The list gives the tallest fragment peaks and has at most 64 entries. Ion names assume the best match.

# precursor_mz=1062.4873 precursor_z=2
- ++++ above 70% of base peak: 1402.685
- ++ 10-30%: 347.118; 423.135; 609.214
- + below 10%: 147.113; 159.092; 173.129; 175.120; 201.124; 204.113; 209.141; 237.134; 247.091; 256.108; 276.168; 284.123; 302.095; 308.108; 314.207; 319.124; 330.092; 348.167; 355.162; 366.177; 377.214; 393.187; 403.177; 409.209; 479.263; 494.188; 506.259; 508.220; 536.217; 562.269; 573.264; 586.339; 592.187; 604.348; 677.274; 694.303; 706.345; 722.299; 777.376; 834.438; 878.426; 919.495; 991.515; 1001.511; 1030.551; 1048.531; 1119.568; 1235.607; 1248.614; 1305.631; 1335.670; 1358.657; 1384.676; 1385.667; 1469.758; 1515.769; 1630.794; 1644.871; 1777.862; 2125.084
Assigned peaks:
- imm(W), 159.09
- y1, 175.12
- y2, 276.17
- int PGE, 284.12
- int C(cam)F, 308.11
- a2, 319.12
- b2, 347.12
- int PGEA, 355.16
- y3, 377.21
- int C(cam)FD, 423.14
- b3, 494.19
- y4, 506.26
- int C(cam)FDI, 536.22
- b4, 609.21
- a5, 694.30
- y6, 706.35
- b5, 722.30
- y7, 777.38
- y8, 878.43
- y9, 991.52
- y10, 1048.53
- y11, 1119.57
- y12, 1248.61
- y13, 1305.63
- y14-H2O, 1384.68
- y14-NH3, 1385.67
- y14, 1402.69
- y15, 1515.77
- y16, 1630.79
- y17, 1777.86
Hits:
  WC(cam)FDIPGEAGLTAAEETTR 99%
Mods: carbamidomethylation on C2 | Chemical formula: C92H138N24O32S | Theoretical neutral mass: 2122.9630 Da | Mass error: -1.4 ppm | Matched intensity: 75% | Cleavages seen: 16 of 18 | From protein: Aminodeoxyfutalosine deaminase (add2, A0ABY3YY86) | Precursor neutral mass: 2122.960 Da

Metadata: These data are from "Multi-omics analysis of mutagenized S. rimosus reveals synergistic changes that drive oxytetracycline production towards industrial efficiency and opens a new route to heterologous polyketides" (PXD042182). Sample organism: Streptomyces rimosus subsp. rimosus. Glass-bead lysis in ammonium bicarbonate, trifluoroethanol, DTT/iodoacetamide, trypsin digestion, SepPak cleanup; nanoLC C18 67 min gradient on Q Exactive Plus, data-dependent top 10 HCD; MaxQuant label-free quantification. Sample conditions: material: cells. Peptides were generated by digestion with trypsin. Multiply charged fragments may be listed at their singly charged m/z, since the data were charge-deconvoluted.